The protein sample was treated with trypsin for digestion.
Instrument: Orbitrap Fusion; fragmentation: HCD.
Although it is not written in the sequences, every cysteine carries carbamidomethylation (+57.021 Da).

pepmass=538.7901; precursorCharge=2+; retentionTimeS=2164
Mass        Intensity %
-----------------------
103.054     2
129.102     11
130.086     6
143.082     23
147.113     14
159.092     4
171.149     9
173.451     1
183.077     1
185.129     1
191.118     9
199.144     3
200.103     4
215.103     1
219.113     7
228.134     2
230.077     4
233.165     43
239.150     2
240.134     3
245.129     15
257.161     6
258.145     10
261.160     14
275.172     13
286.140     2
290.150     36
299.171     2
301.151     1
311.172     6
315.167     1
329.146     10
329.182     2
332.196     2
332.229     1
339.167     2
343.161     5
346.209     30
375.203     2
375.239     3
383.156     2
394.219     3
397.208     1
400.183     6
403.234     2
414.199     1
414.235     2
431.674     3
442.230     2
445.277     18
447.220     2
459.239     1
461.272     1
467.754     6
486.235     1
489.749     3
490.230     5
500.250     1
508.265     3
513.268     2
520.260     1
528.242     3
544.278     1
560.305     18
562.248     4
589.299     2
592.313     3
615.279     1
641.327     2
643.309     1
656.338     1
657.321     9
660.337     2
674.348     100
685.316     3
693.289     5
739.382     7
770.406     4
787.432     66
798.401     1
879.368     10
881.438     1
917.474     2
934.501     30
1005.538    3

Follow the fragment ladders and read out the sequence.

A precursor at m/z 538.7901 with charge 2+ means a neutral mass of 1075.566 Da.

In the y series, reading runs from the C-terminus and begins at water plus a proton (19.018):
y1 147.113: +128.095 = K
y2 275.172: +128.059 = Q
y3 346.209: +71.037 = A
y4 445.277: +99.068 = V
y5 560.305: +115.028 = D
y6 674.348: +114.043 = N
y7 787.432: +113.084 = L/I
y8 934.501: +147.069 = F
y9 1005.538: +71.037 = A
What is left from the last y ion to MH+: 71.03 = A

b ladder from the N-terminus, baseline proton = 1.007:
b2 143.082: +142.075 = a mass that would fit A + A
b3 290.150: +147.068 = F
b4 403.234: +113.084 = L/I

The matched peptide reads AAFLNDVAQK and has a calculated mass of 1075.566 Da. Caveat: nothing in these steps tells L from I.

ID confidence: 99%
Annotation: 129.102 (y1-18); 130.086 (y1-17); 143.082 (b2); 147.113 (y1); 191.118 (int(AF-28)); 200.103 (int(AQ)); 215.103 (int(DV)); 219.113 (int(AF)); 228.134 (int(LN)); 230.077 (int(ND)); 233.165 (int(FL-28)); 257.161 (y2-18); 258.145 (y2-17); 261.160 (int(FL)); 275.172 (y2); 286.140 (int(DVA)); 290.150 (b3); 299.171 (int(VAQ)); 329.146 (int(NDV)); 329.182 (y3-17); 332.196 (int(AFL)); 343.161 (int(LND)); 346.209 (y3); 375.203 (int(FLN)); 375.239 (a4); 394.219 (y7^2); 400.183 (int(NDVA)); 403.234 (b4); 414.199 (int(DVAQ)); 442.230 (int(LNDV)); 445.277 (y4); 459.239 (y8-17^2); 467.754 (y8^2); 490.230 (int(FLND)); 500.250 (b5-17); 560.305 (y5); 615.279 (b6-17); 656.338 (y6-18); 657.321 (y6-17); 674.348 (y6); 770.406 (y7-17); 787.432 (y7); 917.474 (y8-17); 934.501 (y8); 1005.538 (y9)